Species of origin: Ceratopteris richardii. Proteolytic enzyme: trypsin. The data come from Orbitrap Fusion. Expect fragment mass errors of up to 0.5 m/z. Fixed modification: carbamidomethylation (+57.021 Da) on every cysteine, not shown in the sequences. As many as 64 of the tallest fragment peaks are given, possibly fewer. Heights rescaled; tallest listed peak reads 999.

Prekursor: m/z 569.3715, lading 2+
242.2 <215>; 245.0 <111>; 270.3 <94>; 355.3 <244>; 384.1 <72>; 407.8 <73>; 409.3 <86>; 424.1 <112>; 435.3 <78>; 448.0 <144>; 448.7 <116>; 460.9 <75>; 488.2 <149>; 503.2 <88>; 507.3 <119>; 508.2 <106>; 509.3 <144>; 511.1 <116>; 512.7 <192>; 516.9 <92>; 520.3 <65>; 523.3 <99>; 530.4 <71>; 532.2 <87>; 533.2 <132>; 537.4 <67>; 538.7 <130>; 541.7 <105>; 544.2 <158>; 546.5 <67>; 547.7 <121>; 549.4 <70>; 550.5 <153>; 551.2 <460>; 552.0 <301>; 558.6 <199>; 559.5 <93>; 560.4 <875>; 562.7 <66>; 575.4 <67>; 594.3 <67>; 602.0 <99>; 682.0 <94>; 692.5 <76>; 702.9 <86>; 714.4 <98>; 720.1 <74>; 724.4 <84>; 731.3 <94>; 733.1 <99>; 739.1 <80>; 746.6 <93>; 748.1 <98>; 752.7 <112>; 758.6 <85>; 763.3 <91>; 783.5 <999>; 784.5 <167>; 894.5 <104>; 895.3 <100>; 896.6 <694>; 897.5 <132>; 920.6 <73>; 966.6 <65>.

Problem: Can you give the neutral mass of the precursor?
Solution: 1136.728 Da, i.e. (m/z − 1.00728) × 2.

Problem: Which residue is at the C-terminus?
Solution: Lysine, i.e. K.

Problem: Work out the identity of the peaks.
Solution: 242.2 [b2], 355.3 [b3], 435.3 [b4-NH3], 460.9 [b10^2], 523.3 [b5], 560.4 [p-H2O^2], 594.3 [b6], 783.5 [y9], 784.5 [y9 13C], 896.6 [y10], 897.5 [y10 13C], 920.6 [b10]

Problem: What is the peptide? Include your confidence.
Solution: IKLPAAAIAAAK (near certain, 98%)

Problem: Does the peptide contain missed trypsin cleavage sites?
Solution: 1 left uncut: after K2.

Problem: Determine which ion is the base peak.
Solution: Peak m/z 783.5 -> y9: the last 9 residues (PAAAIAAAK), charge 1+.